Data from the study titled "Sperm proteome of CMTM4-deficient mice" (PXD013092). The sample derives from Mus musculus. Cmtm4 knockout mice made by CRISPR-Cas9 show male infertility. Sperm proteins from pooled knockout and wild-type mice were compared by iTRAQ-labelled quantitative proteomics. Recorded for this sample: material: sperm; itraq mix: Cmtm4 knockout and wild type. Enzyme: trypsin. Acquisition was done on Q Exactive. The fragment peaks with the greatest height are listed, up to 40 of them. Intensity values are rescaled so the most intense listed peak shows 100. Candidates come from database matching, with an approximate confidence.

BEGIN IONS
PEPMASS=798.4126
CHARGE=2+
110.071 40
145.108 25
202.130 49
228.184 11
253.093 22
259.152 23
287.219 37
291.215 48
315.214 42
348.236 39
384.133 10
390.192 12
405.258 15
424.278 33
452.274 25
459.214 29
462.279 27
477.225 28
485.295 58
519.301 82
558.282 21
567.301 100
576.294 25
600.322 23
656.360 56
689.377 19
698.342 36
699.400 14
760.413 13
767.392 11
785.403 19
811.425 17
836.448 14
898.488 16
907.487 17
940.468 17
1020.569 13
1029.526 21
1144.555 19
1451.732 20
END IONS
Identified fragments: y1 +K[+144.1021] at 291.215, y2 +N at 405.258, y3 +G at 462.279, y4 +G at 519.301, y5 +H at 656.360, y6 +E at 785.403, y7 +L at 898.488, y8 +M at 1029.526, y9 +D at 1144.555, b1 +[+144.1021]-G at 202.130, b2 +I at 315.214, b3 +H at 452.274, b4 +D at 567.301, b5 +M at 698.342, b6 +L at 811.425, b7 +E at 940.468, y6-H2O at 767.392, a2 at 287.219, a3 at 424.278, internal HD at 253.093, internal HDM at 384.133, immonium H at 110.071, tag ion at 145.108
Sequence: [+144.1021]-GIHDMLEHGGNK[+144.1021]
Estimated confidence: secure, 99%
Alternative assignments: -
Formula: C62[13C]6H110N20[15N]2O20S; Theoretical neutral mass: 1594.8129 Da; Error: -1.4 ppm; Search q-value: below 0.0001; Species: Mus musculus; Observed mass: 1594.811 Da; Stretches of unproven order: none